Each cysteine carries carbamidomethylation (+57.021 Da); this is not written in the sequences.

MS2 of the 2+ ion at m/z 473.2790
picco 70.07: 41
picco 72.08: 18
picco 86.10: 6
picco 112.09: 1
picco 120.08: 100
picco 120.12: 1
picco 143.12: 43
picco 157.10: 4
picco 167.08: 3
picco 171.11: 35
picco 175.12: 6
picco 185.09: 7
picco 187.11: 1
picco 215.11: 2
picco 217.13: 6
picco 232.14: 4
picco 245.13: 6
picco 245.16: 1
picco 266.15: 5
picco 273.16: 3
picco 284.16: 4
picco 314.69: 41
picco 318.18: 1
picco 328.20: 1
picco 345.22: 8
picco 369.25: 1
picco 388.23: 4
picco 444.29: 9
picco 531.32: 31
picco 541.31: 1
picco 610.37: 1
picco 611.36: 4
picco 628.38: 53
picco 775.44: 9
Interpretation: AVFPSVIGR (near certain, 99%)
PTMs: none; Formula: C44H72N12O11; Mass error: -1.0 ppm; Explained intensity: 98%; Source protein: Actin (PANT1444_LOCUS18605, A0A6T7U5C1); Position in protein: 30-38; Protein's organism: Phaeocystis antarctica; Order taken from the database: A1-V2
Marked peaks:
ion	m/z
immonium F	120.08
y6	628.38
a2	143.12
y6^2+	314.69
immonium P	70.07
b2	171.11
y5	531.32
immonium V	72.08
y4	444.29
y7	775.44
y3	345.22
int PS	185.09
int FP-CO	217.13
immonium L/I	86.10
y1	175.12
int FP	245.13
int PSV-H2O	266.15
int PSV	284.16
int PS-CO	157.10
y2	232.14
y7^2+	388.23
int PS-H2O	167.08
y2-NH3	215.11
b3	318.18
y3-NH3	328.20
y6-H2O	610.37
int SV	187.11
immonium R-NH3	112.09

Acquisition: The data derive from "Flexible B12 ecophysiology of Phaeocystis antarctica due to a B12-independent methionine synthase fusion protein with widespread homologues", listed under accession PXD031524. Origin (species): Phaeocystis antarctica. The enzyme used for digestion was trypsin. Recorded on Q Exactive.